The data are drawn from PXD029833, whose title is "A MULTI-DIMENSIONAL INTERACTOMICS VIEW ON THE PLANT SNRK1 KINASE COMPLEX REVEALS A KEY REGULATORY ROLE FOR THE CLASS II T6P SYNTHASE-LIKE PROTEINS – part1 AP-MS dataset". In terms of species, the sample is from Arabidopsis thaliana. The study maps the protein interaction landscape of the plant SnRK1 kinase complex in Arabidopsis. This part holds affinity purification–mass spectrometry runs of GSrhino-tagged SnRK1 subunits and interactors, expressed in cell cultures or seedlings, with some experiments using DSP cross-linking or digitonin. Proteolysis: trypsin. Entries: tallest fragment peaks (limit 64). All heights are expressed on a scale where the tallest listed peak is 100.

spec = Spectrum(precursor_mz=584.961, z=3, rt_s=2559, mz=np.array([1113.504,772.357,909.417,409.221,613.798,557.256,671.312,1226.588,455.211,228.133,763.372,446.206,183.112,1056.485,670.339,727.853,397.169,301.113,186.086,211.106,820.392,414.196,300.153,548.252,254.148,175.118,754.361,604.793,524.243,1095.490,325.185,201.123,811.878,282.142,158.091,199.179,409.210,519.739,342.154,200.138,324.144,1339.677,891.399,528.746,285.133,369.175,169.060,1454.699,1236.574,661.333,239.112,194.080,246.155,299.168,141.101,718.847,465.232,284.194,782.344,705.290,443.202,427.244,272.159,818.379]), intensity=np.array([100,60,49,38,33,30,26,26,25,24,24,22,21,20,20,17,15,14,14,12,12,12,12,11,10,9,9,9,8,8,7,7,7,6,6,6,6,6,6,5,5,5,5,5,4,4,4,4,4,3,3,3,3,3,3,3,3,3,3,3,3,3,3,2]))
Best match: LNADLIGFHTFDYAR [very strong, 99%]
Modified residues: none | Monoisotopic mass: 1751.8631 Da | Bond coverage: 14 of 14 | Source protein: Alpha,alpha-trehalose-phosphate synthase [UDP-forming] 5 (TPS5, O23617) | Position in protein: 253-267 | Neutral mass: 1751.861 Da | Specificity: one end was not made by the enzyme | Order taken from the database: none
Peaks accounted for:
m/z 1113.504: y9+
m/z 772.357: y6+
m/z 909.417: y7+
m/z 409.221: y3+
m/z 613.798: y10++
m/z 557.256: y9++
m/z 671.312: y5+
m/z 1226.588: y10+
m/z 455.211: y7++
m/z 228.133: b2+
m/z 763.372: y13++
m/z 446.206: y7-H2O++
m/z 1056.485: y8+
m/z 670.339: y11++
m/z 727.853: y12++
m/z 397.169: b4-NH3+
m/z 301.113: NAD internal
m/z 186.086: NA internal
m/z 211.106: b2-NH3+
m/z 820.392: y14++
m/z 414.196: b4+
m/z 300.153: ADL internal
m/z 548.252: y9-H2O++
m/z 175.118: y1+
m/z 754.361: b13++
m/z 604.793: y10-H2O++
m/z 524.243: y4+
m/z 1095.490: y9-H2O+
m/z 811.878: y14-NH3++
m/z 282.142: b3-NH3+
m/z 158.091: y1-NH3+
m/z 519.739: y8-H2O++
m/z 342.154: GFH internal
m/z 200.138: a2+
m/z 1339.677: y11+
m/z 891.399: y7-H2O+
m/z 528.746: y8++
m/z 285.133: FH internal
m/z 1454.699: y12+
m/z 661.333: y11-H2O++
m/z 239.112: HT internal
m/z 246.155: y2+
m/z 299.168: b3+
m/z 718.847: y12-H2O++
m/z 284.194: LIG internal
m/z 443.202: GFHT internal